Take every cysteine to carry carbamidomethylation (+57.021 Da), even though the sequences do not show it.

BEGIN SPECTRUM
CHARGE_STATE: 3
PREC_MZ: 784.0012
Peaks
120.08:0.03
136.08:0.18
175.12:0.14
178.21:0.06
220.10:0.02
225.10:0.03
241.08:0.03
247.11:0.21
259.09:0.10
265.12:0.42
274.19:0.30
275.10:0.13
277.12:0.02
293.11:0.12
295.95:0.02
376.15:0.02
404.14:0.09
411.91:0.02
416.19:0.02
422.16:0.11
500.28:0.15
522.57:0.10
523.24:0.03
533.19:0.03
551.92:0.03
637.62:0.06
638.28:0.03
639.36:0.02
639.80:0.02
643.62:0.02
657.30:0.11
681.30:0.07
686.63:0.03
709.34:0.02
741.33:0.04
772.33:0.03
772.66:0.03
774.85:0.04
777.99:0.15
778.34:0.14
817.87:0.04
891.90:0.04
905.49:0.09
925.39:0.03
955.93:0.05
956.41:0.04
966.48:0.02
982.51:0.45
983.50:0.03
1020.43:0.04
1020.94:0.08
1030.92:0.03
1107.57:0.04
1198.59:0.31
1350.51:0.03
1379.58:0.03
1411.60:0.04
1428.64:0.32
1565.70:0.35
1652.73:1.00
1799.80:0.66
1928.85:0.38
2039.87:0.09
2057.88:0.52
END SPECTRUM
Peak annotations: F immonium = 120.08; Y immonium = 136.08; y1+ = 175.12; internal SH = 225.10; internal EE-H2O = 241.08; internal EE = 259.09; a2+ = 265.12; y2+ = 274.19; b2-H2O+ = 275.10; b2+ = 293.11; b3-H2O+ = 404.14; b3+ = 422.16; y4+ = 500.28; b4-H2O+ = 533.19; y5-NH3+ = 639.36; y15+++ = 643.62; y10++ = 657.30; y16+++ = 686.63; y12-NH3++ = 774.85; precursor-H2O+++ = 777.99; precursor-NH3+++ = 778.34; y13-H2O++ = 817.87; y15-H2O++ = 955.93; y15-NH3++ = 956.41; y7+ = 982.51; y16-H2O++ = 1020.43; y16-NH3++ = 1020.94; y9+ = 1198.59; y11-NH3+ = 1411.60; y11+ = 1428.64; y12+ = 1565.70; y13+ = 1652.73; y14+ = 1799.80; y15+ = 1928.85; y16-H2O+ = 2039.87; y16+ = 2057.88
Top candidate: EYEEFSHDDTDYYRPEVR - 0.99
Theoretical neutral mass: 2348.9822 Da
Bonds covered: 12 of 17
Taxon: Trichoplusia ni

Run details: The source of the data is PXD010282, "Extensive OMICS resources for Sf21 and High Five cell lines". The study covers Spodoptera frugiperda and Trichoplusia ni. Recorded for this sample: strain: High Five; material: cells; extract: tryptic peptides, high pH reversed-phase prefractionated; method: MaxQuant Andromeda peak list, HCD FTMS. The digestion used trypsin. Charge deconvolution was applied to those fragments whose charge was readable.